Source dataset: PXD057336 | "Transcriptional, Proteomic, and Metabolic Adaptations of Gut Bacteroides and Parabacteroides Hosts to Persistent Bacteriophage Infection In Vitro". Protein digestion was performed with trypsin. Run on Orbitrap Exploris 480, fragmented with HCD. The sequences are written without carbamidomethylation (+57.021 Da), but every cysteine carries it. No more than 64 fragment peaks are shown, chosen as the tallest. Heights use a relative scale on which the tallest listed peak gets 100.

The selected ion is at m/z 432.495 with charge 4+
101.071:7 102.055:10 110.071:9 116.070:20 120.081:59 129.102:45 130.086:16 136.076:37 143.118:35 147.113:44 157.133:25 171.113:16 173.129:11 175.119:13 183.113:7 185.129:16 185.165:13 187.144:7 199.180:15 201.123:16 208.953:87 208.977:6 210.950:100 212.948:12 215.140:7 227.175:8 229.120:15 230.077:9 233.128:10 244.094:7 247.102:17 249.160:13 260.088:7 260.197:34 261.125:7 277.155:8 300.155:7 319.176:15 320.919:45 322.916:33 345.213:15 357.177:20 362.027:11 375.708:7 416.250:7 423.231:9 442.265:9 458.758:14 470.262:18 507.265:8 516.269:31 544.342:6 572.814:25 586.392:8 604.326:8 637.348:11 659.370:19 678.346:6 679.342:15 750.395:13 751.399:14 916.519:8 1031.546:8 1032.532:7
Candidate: GIIDAILDGSIDKAPTK - 99%
Modifications: none | Molecular formula: C76H131N19O26 | Monoisotopic mass: 1725.9513 Da | Explained intensity: 31% | Bond coverage: 10 of 16 | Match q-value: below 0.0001 | Measured neutral mass: 1725.951 Da
Fragment assignments: 129.10 y1-H2O; 147.11 y1; 143.12 a2; 516.27 y10(2+); 572.81 y11(2+); 116.07 y2-NH3(2+); 659.37 y6; 470.26 b5; 171.11 b2; 130.09 y1-NH3; 345.21 y3; 458.76 y9(2+); 442.27 a5; 507.27 y10-H2O(2+); 1031.55 y10; 916.52 y9; 300.16 internal IDA; 416.25 y4; 260.09 internal DGS; 544.34 y5